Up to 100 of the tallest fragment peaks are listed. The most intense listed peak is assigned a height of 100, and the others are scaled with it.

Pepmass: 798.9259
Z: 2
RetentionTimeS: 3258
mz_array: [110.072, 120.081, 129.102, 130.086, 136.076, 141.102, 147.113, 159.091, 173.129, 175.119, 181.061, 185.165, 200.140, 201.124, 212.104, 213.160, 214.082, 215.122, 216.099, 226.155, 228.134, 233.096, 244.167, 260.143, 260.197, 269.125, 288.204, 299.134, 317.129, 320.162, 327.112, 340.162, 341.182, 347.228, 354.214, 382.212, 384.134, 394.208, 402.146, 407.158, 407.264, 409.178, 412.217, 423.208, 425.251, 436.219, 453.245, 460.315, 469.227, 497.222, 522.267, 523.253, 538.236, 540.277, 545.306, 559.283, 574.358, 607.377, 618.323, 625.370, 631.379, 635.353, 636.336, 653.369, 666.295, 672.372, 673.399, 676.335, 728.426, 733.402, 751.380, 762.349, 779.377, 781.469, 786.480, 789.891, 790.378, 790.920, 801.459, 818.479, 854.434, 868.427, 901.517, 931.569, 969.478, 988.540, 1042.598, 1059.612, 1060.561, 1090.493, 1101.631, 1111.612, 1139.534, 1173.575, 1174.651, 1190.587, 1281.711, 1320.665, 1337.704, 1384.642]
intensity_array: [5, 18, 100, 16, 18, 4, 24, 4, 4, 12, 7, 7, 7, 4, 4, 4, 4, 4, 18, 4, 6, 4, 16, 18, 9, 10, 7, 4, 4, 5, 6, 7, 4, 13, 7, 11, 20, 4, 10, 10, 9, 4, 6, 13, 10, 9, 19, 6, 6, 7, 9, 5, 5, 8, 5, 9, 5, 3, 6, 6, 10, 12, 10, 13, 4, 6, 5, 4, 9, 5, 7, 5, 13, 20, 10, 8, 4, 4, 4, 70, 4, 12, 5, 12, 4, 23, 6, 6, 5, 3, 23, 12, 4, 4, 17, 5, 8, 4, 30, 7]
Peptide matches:
* MKYDQIPNSLFIK (0.99)
Elemental formula: C74H117N17O20S
Bond coverage: 10 of 12
Observed mass: 1595.837 Da
What each peak is: 129.10: y(1)-18 | 818.48: y(7) | 1337.70: y(11) | 147.11: y(1) | 453.25: int. QIPN | 260.14: b(2) | 120.08: imm F | 136.08: imm Y | 1174.65: y(10) | 130.09: y(1)-17 | 423.21: b(3) | 779.38: b(6) | 931.57: y(8) | 407.16: int. YDQ | 260.20: y(2) | 407.26: y(3) | 751.38: a(6) | 672.37: int. PNSLFI | 1042.60: y(9)-17 | 1059.61: y(9) | 412.22: int. IPNS | 1190.59: b(10) | 762.35: b(6)-17 | 733.40: y(12)^2+ | 538.24: b(4) | 1173.58: b(10)-17 | 666.30: b(5) | 299.13: int. PNS | 1320.67: y(11)-17 | 801.46: y(7)-17 | 607.38: y(5)

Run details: The sample was obtained from Maribacter sp. MAR_2009_72. Sample details: strain: MAR_2009_72 (DSM 29384); material: cells; medium: HaHa_100V with 0.3 g/L casamino acids; treatment: galactose; dose: 2 g/L; time: harvest at OD600 0.25. Digestion was done with trypsin. The spectra come from Q Exactive HF, and fragmentation was by HCD.